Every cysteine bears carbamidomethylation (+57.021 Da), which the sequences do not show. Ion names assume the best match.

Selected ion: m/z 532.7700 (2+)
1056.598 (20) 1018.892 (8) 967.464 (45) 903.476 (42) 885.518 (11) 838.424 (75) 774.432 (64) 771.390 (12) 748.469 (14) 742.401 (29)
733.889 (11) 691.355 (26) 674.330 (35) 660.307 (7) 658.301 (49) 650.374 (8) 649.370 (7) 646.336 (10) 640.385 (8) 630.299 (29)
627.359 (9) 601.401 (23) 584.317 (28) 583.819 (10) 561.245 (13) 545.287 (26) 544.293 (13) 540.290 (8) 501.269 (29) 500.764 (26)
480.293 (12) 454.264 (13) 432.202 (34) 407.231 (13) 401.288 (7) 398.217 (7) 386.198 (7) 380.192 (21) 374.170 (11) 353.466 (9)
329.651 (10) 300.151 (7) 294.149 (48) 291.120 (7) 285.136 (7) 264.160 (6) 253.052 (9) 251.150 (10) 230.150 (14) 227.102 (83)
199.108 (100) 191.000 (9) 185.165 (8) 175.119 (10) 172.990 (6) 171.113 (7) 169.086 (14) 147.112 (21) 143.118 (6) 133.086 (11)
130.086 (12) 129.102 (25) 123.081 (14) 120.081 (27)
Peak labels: 120.081 immonium F; 129.102 y1-H2O; 130.086 y1-NH3; 147.112 y1; 199.108 a2; 227.102 b2; 230.150 y2-CH4SO; 251.150 int HI; 285.136 int FH; 294.149 y2; 329.651 b5++; 374.170 b3; 386.198 b6++; 398.217 int FHI; 407.231 y3; 432.202 int FFH; 480.293 y4-CH4SO; 500.764 p-CH4SO++; 501.269 p-CH4SO++ 13C; 544.293 y4; 545.287 int FFHI; 561.245 int EFFH; 627.359 y5-CH4SO; 630.299 a5; 658.301 b5; 674.330 y5-NH3; 691.355 y5; 771.390 b6; 774.432 y6-CH4SO; 838.424 y6; 903.476 y7-CH4SO; 967.464 y7
Proposed peptide: PEFFHIM(ox)K
Confidence: 90%
Calculated monoisotopic mass: 1063.5161 Da
Precursor error: +8.8 ppm
Matched intensity: 72%
Protein: L-aminoadipate-semialdehyde dehydrogenase-phosphopantetheinyl transferase (AASDHPPT, Q9NRN7)
Position in protein: 142-149
Organism: Homo sapiens
Neutral mass: 1063.525 Da
Order not shown by the fragments: none

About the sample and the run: Sample origin: Homo sapiens. Sample conditions: run type: fraction series; strain: HEK293; material: cells; fraction: 16. The fragmentation method was HCD.